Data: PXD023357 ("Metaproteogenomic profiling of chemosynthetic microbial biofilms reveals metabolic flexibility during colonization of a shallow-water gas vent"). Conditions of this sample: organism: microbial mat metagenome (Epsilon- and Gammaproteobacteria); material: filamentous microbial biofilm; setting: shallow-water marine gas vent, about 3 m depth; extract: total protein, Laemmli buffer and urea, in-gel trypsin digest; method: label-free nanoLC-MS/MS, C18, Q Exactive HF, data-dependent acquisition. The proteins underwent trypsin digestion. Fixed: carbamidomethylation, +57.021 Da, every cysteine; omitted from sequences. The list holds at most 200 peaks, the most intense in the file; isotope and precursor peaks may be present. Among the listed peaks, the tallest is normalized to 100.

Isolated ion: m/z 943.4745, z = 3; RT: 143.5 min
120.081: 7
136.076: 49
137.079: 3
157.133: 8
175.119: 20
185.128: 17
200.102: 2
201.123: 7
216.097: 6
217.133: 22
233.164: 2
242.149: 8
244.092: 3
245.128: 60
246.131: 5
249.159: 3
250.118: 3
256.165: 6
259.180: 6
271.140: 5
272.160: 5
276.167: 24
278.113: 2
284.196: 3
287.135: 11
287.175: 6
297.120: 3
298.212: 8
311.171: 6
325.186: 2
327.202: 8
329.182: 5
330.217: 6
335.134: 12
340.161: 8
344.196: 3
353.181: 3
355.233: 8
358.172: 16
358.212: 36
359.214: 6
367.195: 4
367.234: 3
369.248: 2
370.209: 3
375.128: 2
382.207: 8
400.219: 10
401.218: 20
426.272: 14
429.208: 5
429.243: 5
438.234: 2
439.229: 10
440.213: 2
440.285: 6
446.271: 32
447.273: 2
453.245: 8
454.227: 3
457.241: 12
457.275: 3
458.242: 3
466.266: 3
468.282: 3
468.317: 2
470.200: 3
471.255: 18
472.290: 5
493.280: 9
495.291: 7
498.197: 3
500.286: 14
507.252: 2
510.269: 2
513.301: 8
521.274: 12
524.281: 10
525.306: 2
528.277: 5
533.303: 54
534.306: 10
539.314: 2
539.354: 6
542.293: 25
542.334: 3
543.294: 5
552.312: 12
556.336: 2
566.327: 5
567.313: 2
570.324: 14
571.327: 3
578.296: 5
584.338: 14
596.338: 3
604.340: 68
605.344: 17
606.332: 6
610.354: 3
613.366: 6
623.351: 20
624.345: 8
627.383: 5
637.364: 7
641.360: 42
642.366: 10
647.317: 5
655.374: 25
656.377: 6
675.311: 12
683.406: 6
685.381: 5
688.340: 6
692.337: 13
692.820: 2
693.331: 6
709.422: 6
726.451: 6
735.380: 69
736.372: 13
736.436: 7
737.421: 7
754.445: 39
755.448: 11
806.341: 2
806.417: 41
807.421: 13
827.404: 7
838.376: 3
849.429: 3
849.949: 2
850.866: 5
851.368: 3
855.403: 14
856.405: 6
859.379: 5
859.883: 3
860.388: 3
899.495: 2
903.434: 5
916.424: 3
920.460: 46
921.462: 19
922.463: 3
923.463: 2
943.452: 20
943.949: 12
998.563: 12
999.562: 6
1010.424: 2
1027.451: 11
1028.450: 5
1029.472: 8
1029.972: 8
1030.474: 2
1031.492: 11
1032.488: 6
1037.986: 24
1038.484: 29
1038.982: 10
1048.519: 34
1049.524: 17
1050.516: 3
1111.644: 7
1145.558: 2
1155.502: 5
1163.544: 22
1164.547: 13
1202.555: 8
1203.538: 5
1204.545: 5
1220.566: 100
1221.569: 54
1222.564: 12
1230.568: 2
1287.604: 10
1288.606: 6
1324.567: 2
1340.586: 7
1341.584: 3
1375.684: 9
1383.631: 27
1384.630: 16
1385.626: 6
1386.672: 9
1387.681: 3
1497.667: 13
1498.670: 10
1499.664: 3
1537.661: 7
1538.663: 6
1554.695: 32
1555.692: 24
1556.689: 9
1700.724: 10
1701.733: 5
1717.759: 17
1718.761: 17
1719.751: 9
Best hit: LAISQAAVPFIYGNYGDQNAMASGITR
Posterior probability: 0.99
Modified residues: none
Calculated monoisotopic mass: 2827.3963 Da
Measured neutral mass: 2827.402 Da
Stretches of unproven order: L1-A2, S4-Q5, P9-F10, G24-I25
Explained peaks: 1220.57 y12; 735.38 y7; 604.34 y6; 245.13 PF internal; 533.30 y5; 1221.57 y12 M+1; 136.08 imm Y; 920.46 y9; 806.42 y8; 754.45 b8; 358.21 PFI internal; 1048.52 y10; 446.27 y4; 1554.70 y15; 1038.48 y19 2+ M+1; 1383.63 y13; 655.37 b7; 276.17 y2; 1037.99 y19 2+; 1555.69 y15 M+1; 217.13 PF-CO internal; 1163.54 y11; 175.12 y1; 921.46 y9 M+1; 1049.52 y10 M+1; 1718.76 y16 M+1; 1717.76 y16; 605.34 y6 M+1; 185.13 b2; 358.17 SQAA internal; 1384.63 y13 M+1; 584.34 b6; 692.34 PFIYGN internal; 807.42 y8 M+1; 1497.67 y14; 1164.55 y11 M+1; 1222.56 y12 M+2; 998.56 b10; 335.13 YGN internal; 521.27 PFIY internal; 1031.49 y10-NH3; 287.14 SQA internal; 755.45 b8 M+1; 534.31 y5 M+1; 400.22 AISQ internal; 1038.98 y19 2+ M+2; 1498.67 y14 M+1; 1700.72 y16-NH3; 1556.69 y15 M+2; 1719.75 y16 M+2; 1029.47 y19-NH3 2+; 242.15 AAV internal; 1202.56 y12-H2O; 157.13 a2; 513.30 b5; 298.21 b3; 1029.97 y19-NH3 2+ M+1; 495.29 b5-H2O; 637.36 b7-H2O; 736.44 b8-H2O; 1537.66 y15-NH3; 201.12 IS internal; 1111.64 b11; 120.08 imm F; 737.42 b8-NH3; 1385.63 y13 M+2; 216.10 SQ internal; 1032.49 y10-NH3 M+1; 359.21 PFI internal M+1; 656.38 b7 M+1; 999.56 b10 M+1; 1538.66 y15-NH3 M+1; 311.17 ISQ-H2O internal; 726.45 a8; 850.87 y16-NH3 2+; 429.24 y4-NH3; 1203.54 y12-NH3; 1204.55 y12-NH3 M+1; 329.18 ISQ internal; 1701.73 y16-NH3 M+1; 859.38 y16 2+; 271.14 QAA internal; 578.30 PFIYG internal; 246.13 PF internal M+1; 903.43 y9-NH3; 272.16 AIS internal; 566.33 b6-H2O; 627.38 a7; 370.21 QAAV internal; 250.12 NY-CO internal; 851.37 y16-NH3 2+ M+1; 1499.66 y14 M+2; 859.88 y16 2+ M+1; 244.09 DQ internal; 344.20 VPF internal; 137.08 imm Y M+1; 860.39 y16 2+ M+2; 367.23 b4-H2O; 498.20 YGNY internal; 922.46 y9 M+2; 278.11 NY internal; 200.10 QA internal; 567.31 b6-NH3; 923.46 y9 M+3; 1030.47 y19-NH3 2+ M+2; 447.27 y4 M+1